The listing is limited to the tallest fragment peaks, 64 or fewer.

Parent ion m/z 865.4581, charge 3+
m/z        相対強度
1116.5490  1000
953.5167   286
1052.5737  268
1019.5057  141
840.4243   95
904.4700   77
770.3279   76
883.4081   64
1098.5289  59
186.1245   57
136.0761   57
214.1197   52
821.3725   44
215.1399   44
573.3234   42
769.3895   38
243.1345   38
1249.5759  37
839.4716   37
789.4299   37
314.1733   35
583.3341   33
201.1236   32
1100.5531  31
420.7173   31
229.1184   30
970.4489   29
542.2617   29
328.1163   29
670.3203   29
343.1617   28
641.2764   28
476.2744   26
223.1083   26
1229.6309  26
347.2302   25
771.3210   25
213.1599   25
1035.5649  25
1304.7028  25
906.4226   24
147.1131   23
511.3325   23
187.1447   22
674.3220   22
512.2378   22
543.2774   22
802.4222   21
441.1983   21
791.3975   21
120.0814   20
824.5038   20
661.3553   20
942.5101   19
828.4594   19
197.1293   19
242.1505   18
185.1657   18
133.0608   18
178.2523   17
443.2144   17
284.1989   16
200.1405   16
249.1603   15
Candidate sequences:
1. NVEQAGAVALVLEAIPN[Deamidated]DLAEEISK | 0.99
Matched intensity: 74% | Bonds covered: 16 of 24 | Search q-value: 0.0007
Fragment assignments: 147.1131 [y1+]; 185.1657 [internal LV-CO]; 186.1245 [a2+]; 201.1236 [internal IS]; 213.1599 [internal LV]; 214.1197 [b2+]; 215.1399 [internal LE-CO]; 229.1184 [internal VE]; 242.1505 [internal AVA]; 243.1345 [internal LE]; 284.1989 [internal VAL]; 314.1733 [internal LEA]; 328.1163 [internal PN[Deamidated]D]; 343.1617 [b3+]; 347.2302 [y3+]; 441.1983 [internal IPN[Deamidated]D]; 443.2144 [internal LAEE]; 476.2744 [y4+]; 512.2378 [internal PN[Deamidated]DLA]; 542.2617 [b5+]; 670.3203 [b7+]; 769.3895 [b8+]; 789.4299 [y7+]; 840.4243 [b9+]; 904.4700 [y8+]; 953.5167 [b10+]; 1019.5057 [y9+]; 1035.5649 [b11-NH3+]; 1052.5737 [b11+]; 1098.5289 [y10-H2O+]; 1116.5490 [y10+]; 1229.6309 [y11+]

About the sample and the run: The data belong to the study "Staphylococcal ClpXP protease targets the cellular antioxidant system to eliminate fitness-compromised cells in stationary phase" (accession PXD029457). Taxon: Staphylococcus aureus. Digestion: trypsin. The mass spectrometer was Orbitrap Fusion Lumos.